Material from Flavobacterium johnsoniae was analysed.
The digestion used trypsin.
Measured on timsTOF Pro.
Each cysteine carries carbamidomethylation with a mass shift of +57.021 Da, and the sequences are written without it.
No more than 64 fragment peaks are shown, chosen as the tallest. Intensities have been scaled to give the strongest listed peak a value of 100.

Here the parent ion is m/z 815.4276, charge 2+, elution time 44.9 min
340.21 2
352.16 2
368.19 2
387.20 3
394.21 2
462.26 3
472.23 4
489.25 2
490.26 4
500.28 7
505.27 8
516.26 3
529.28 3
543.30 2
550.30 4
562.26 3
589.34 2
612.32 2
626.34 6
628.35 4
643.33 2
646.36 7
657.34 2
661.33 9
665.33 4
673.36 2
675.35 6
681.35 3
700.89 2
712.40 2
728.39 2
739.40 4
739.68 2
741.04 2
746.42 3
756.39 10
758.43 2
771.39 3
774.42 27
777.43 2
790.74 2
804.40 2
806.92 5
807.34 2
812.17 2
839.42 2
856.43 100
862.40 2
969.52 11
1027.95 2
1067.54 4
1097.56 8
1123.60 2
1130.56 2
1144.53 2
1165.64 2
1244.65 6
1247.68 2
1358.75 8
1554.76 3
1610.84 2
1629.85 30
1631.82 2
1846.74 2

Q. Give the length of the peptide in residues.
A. The peptide has 15 residues.

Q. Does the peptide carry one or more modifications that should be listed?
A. No, none.

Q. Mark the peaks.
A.
387.20,y3 +RPD
500.28,y4 +I
628.35,y5 +Q
856.43,y7 +PM
969.52,y8 +I
1097.56,y9 +Q
1244.65,y10 +F
661.33,b7
774.42,b8 +I
1130.56,b11 +PMQ
839.42,y7-NH3
368.19,b5-H2O
643.33,b7-H2O
746.42,a8
806.92,precursor-NH3++
1629.85,precursor
490.26,internal-TFQI
626.34,internal-PMQIR

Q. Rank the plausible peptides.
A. VGGATFQIPMQIRPD
Assignment confidence: secure

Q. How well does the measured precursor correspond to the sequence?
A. Calculation gives m/z 815.4245, hence an error of +3.8 ppm.

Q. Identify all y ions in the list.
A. y3, y4, y5, y7, y8, y9 and y10.